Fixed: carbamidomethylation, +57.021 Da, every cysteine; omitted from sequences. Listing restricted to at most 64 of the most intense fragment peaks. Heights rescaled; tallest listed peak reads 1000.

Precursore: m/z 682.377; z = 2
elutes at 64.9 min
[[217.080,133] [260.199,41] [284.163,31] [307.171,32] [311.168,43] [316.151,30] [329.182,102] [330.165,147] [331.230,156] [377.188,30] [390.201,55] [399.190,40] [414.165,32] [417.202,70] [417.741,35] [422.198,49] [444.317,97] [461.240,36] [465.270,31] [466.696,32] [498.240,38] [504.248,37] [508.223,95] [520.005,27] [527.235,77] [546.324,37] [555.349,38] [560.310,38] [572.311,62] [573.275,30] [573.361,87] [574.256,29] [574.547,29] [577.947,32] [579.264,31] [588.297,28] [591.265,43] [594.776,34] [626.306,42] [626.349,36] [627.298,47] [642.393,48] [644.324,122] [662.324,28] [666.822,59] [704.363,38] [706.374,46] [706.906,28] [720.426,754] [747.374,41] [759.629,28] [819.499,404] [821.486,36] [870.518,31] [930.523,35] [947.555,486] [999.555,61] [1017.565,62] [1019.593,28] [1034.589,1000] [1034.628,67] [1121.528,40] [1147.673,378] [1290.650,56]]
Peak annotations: {"217.08": "b(2)", "260.20": "y(2)", "329.18": "int ISQ", "330.17": "b(3)", "331.23": "y(3)", "390.20": "int FEI", "399.19": "b(4)-H2O", "417.20": "b(4)", "444.32": "y(4)", "461.24": "int FEIA", "465.27": "y(8)-H2O^2", "504.25": "int QVFE", "555.35": "y(5)-H2O", "573.36": "y(5)", "626.31": "b(6)-H2O", "627.30": "b(6)-NH3", "644.32": "b(6)", "720.43": "y(6)", "819.50": "y(7)", "930.52": "y(8)-NH3", "947.56": "y(8)", "1017.57": "y(9)-NH3", "1034.59": "y(9)", "1147.67": "y(10)"}
Interpretation: SEISQVFEIALK 99%
Modifications: none | Elemental formula: C62H102N14O20 | Bond coverage: 9 of 11 | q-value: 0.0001 | Source protein: Double-stranded RNA-binding protein Staufen homolog 1 (STAU1, O95793) | Position in protein: 184-195 | Organism: Homo sapiens | Residues the ladder does not order: S1-E2, L11-K12

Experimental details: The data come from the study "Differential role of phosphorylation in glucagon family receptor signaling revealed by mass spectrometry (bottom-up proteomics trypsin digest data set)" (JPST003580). Biological source: Homo sapiens. Sample details: strain: FreeStyle 293-F; material: cells; treatment: vehicle (DMSO); time: 10 min. The proteins underwent trypsin digestion.